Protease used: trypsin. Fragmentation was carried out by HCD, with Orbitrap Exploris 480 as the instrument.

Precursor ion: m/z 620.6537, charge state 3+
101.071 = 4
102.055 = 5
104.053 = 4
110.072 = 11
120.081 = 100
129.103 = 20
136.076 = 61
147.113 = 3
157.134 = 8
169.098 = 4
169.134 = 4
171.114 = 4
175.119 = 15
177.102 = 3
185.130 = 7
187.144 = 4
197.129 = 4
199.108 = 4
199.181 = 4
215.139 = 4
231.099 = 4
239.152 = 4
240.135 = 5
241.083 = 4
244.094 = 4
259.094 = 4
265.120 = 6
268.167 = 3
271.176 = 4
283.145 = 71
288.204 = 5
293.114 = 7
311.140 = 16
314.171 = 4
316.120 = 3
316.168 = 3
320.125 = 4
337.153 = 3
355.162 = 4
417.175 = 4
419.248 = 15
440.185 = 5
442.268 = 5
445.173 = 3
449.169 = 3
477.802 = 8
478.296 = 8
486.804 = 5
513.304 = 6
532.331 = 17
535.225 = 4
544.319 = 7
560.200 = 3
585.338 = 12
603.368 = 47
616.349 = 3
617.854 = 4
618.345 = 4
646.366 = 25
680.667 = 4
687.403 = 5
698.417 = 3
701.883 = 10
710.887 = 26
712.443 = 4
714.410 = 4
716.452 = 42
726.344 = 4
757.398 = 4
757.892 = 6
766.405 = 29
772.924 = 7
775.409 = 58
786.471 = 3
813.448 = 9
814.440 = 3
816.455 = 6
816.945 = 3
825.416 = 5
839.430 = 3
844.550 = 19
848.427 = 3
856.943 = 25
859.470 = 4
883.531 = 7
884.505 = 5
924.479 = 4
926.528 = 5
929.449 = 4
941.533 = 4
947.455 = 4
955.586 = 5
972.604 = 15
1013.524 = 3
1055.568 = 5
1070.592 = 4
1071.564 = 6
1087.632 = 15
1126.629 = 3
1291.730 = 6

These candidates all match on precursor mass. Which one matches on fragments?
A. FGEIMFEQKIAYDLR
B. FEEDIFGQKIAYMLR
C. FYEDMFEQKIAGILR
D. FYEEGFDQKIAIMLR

Option D, FYEEGFDQKIAIMLR.

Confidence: 0.99
Identified fragments: imm(Q) at 101.071; imm(E) at 102.055; imm(M) at 104.053; imm(F) at 120.081; imm(Y) at 136.076; int(IA-CO) at 157.134; y(1) at 175.119; int(IA) at 185.130; int(EE-CO) at 231.099; int(EE-H2O) at 241.083; int(DQ) at 244.094; int(EE) at 259.094; int(YE-CO) at 265.120; y(2)-NH3 at 271.176; a(2) at 283.145; y(2) at 288.204; int(YE) at 293.114; b(2) at 311.140; int(AIM) at 316.168; int(GFD) at 320.125; y(3) at 419.248; b(3) at 440.185; int(EGFD) at 449.169; y(8)-NH3^2+ at 478.296; y(8)^2+ at 486.804; y(4) at 532.331; y(9)^2+ at 544.319; y(5) at 603.368; y(10)^2+ at 617.854; y(11)^2+ at 646.366; y(12)-H2O^2+ at 701.883; y(12)^2+ at 710.887; y(6) at 716.452; y(13)-H2O^2+ at 766.405; y(13)^2+ at 775.409; y(7) at 844.550; y(14)-NH3^2+ at 848.427; y(14)^2+ at 856.943; y(8)-NH3 at 955.586; y(8) at 972.604; y(9) at 1087.632; y(11) at 1291.730